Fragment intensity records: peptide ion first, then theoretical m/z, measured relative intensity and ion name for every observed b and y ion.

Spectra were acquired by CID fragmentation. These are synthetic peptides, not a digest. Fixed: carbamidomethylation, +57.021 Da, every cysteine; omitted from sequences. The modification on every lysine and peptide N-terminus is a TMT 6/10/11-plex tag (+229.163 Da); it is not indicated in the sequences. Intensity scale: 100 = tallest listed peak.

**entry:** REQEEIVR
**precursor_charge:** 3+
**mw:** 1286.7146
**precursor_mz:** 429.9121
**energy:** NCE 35
        n       m/e rel. int.       ion
        1   175.119        34        y1
        2   193.639         6      b1++
        3   258.661        13      y4++
        4   274.187        21        y2
        5   322.190         8      b3++
        6   323.182         4      y5++
        7   386.271        34        b1
        8   387.271        61        y3
        9   451.232        65      b5++
       10   451.733        41      y7++
       11   507.775        87      b6++
       12   515.314        13        b2
       13   516.314        48        y4
       14   557.309       100      b7++
       15   645.357        16        y5
       16   772.415         2        b4
       17   773.415         7        y6
       18   901.458         4        b5
       19   902.458         3        y7
       20  1014.542         7        b6

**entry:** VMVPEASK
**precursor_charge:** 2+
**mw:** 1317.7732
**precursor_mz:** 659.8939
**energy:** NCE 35
        n       m/e rel. int.       ion
        1   329.239        16        b1
        2   376.276         6        y1
        3   380.724         1      y5++
        4   430.258         1      y6++
        5   460.279        41        b2
        6   463.308         6        y2
        7   534.345        16        y3
        8   559.348        72        b3
        9   760.440       100        y5
       10   785.443         9        b5
       11   856.480         3        b6
       12   859.509        14        y6
       13   943.512         3        b7
       14   990.549        23        y7

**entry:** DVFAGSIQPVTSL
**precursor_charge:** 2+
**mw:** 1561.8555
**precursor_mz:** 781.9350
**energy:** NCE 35
        n       m/e rel. int.       ion
        1   320.182         5        y3
        2   345.197         3        b1
        3   444.266         4        b2
        4   516.303        58        y5
        5   591.334         7        b3
        6   644.361        27        y6
        7   662.371         9        b4
        8   719.393         3        b5
        9   757.445         4        y7
       10   806.425         7        b6
       11   844.477         3        y8
       12   901.499         9        y9
       13   919.509        44        b7
       14   972.536         6       y10
       15  1047.567       100        b8
       16  1119.604         3       y11
       17  1218.673         1       y12
       18  1243.688        16       b10
       19  1344.736         2       b11

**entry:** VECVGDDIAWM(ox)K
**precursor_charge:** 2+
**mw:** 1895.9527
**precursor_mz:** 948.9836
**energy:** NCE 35
        n       m/e rel. int.       ion
        1   329.239        11        b1
        2   376.276        18        y1
        3   458.281        30        b2
        4   504.773         1      y6++
        5   523.311         9        y2
        6   590.797         7      y8++
        7   618.312        24        b3
        8   709.390        13        y3
        9   717.380        33        b4
       10   774.402         9        b5
       11   780.428        15        y4
       12   889.429       100        b6
       13   893.512        39        y5
       14  1004.456        99        b7
       15  1008.539        42        y6
       16  1117.540        38        b8
       17  1123.566         4        y7
       18  1180.587        23        y8
       19  1188.577        37        b9
       20  1279.655         7        y9
       21  1374.656        22       b10
       22  1439.686         9       y10
       23  1521.692         6       b11
       24  1568.729        10       y11

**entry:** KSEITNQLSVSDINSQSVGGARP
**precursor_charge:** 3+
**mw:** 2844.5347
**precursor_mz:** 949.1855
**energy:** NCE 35
        n       m/e rel. int.       ion
        1   343.209         1        y3
        2   400.230         4        y4
        3   402.255        10      b3++
        4   457.252        16        y5
        5   458.797         7      b4++
        6   509.321         5      b5++
        7   556.320         6        y6
        8   566.342        20      b6++
        9   587.428         5        b1
       10   600.802         1     y12++
       11   630.372        69      b7++
       12   643.352        17        y7
       13   644.318         5     y13++
       14   674.460         2        b2
       15   686.914        53      b8++
       16   693.852         1     y14++
       17   730.430        55      b9++
       18   737.368         1     y15++
       19   771.411        37        y8
       20   779.964        22     b10++
       21   803.503         6        b3
       22   823.480        28     b11++
       23   857.940         4     y17++
       24   858.443        24        y9
       25   880.993       100     b12++
       26   914.961         2     y18++
       27   916.587        17        b4
       28   937.535         7     b13++
       29   972.486        40       y10
       30   994.557        24     b14++
       31  1017.634         5        b5
       32  1038.073        12     b15++
       33  1085.570        31       y11
       34  1086.548        14     y21++
       35  1102.102        20     b16++
       36  1131.677        10        b6
       37  1145.618        12     b17++
       38  1195.152        22     b18++
       39  1200.597        25       y12
       40  1223.663         9     b19++
       41  1252.174         5     b20++
       42  1259.736         7        b7
       43  1287.629        75       y13
       44  1365.743         1     b22++
       45  1372.820         8        b8
       46  1386.697        15       y14
       47  1459.852         2        b9
       48  1473.729        28       y15
       49  1558.921         2       b10
       50  1586.813         6       y16